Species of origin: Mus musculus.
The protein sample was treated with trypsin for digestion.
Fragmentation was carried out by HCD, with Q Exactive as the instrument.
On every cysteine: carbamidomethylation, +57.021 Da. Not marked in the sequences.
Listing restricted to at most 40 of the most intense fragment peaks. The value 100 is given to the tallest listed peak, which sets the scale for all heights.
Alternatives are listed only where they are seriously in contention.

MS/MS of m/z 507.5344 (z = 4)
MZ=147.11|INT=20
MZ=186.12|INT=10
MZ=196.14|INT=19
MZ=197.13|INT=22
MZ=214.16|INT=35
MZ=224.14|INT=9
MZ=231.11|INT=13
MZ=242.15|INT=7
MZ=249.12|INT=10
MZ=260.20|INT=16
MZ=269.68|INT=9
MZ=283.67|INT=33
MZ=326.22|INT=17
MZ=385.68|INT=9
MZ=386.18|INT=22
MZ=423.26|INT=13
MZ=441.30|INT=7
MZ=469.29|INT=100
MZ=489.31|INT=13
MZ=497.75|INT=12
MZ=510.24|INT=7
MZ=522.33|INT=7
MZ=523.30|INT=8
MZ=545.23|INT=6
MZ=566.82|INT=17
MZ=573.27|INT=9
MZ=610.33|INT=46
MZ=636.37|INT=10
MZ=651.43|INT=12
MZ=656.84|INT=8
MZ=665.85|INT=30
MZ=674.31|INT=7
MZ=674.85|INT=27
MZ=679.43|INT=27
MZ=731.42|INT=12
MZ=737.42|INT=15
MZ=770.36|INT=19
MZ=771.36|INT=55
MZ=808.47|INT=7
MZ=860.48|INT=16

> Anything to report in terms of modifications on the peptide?
None to report.

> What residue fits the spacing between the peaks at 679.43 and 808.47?
With a residue mass of 129.04, glutamate (E) matches the gap of 129.04.

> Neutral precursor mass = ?
M = (m/z − 1.00728) × 4 = 2026.108 Da.

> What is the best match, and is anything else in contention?
LRAAGPLESSGKEEITQLK, firm, 99%

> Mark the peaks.
ion	m/z
y1	147.11
y2	260.20
y4	489.31
y7	860.48
y9++	523.30
y10++	566.82
y11++	610.33
y12++	674.85
b5	469.29
b6++	283.67
b7	679.43
b8	808.47
y12-H2O++	665.85
a5	441.30
a7	651.43
internal GK	186.12
internal QL-CO	214.16
internal QL	242.15

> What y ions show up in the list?
y1, y2, y4, y7, y9, y10, y11 and y12.

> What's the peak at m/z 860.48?
Peak m/z 860.48 -> y7: the last 7 residues (EEITQLK), charge 1+.

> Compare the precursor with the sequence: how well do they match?
Since the calculated m/z is 507.5337, the error works out to +1.3 ppm.

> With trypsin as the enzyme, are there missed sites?
After R2 and K12; 2 in total.